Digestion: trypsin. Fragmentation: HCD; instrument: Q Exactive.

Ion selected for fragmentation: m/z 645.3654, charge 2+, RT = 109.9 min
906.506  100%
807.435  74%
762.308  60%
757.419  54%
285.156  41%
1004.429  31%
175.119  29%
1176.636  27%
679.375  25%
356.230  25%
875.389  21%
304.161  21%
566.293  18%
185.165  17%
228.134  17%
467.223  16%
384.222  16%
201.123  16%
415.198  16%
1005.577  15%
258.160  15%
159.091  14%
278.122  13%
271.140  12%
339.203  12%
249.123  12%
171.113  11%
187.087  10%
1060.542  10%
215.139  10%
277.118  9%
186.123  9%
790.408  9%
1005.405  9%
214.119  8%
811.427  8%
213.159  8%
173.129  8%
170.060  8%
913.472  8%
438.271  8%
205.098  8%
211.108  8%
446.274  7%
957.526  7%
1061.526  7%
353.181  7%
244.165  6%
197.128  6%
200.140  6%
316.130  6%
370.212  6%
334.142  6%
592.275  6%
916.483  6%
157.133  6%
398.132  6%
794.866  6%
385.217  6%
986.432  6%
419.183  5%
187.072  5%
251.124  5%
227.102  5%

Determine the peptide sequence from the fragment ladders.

The precursor sits at m/z 645.3654 with charge 2+, so the neutral mass is 1288.716 Da.

y series, C-terminal end first, starting from the mass of water plus a proton (19.018):
y1 175.119: +156.101 = R
y2 304.161: +129.042 = E
y3 467.223: +163.062 = Y
y4 566.293: +99.070 = V
y5 679.375: +113.082 = L/I
y6 807.435: +128.060 = Q
y7 906.506: +99.071 = V
y8 1005.577: +99.071 = V
y10 1176.636: +171.059 = tentatively G + N, order unknown
Gap between the last y ion and the whole peptide (MH+): 113.09 = L/I

b-ion ladder, read starting at the N-terminus, from a single proton (1.007):
b2 171.113: +170.106 = tentatively A + V, or G + L/I, order unknown
b3 285.156: +114.043 = N
b4 384.222: +99.066 = V

Joining the ladders at b 171.113 and y 1176.636: 57.02 = G

The match is IGNVVQLVYER (calculated mass 1288.714 Da). Note that the steps do not separate L from I.

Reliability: 99%
Interpreted peaks:
| m/z | ion |
|---|---|
| 175.119 | y1 |
| 304.161 | y2 |
| 467.223 | y3 |
| 566.293 | y4 |
| 679.375 | y5 |
| 807.435 | y6 |
| 906.506 | y7 |
| 1005.577 | y8 |
| 1176.636 | y10 |
| 171.113 | b2 |
| 285.156 | b3 |
| 384.222 | b4 |
| 790.408 | y6-NH3 |
| 356.230 | a4 |
| 185.165 | LV-CO internal |
| 186.123 | NV-CO internal |
| 200.140 | VQ-CO internal |
| 213.159 | LV internal |
| 214.119 | NV internal |
| 228.134 | VQ internal |
| 271.140 | GNV internal |
Looks chimeric with: VWELPMDDER (2+), giving b3 415.198, y6 762.308, y7 875.389, b8 986.432, y8 1004.429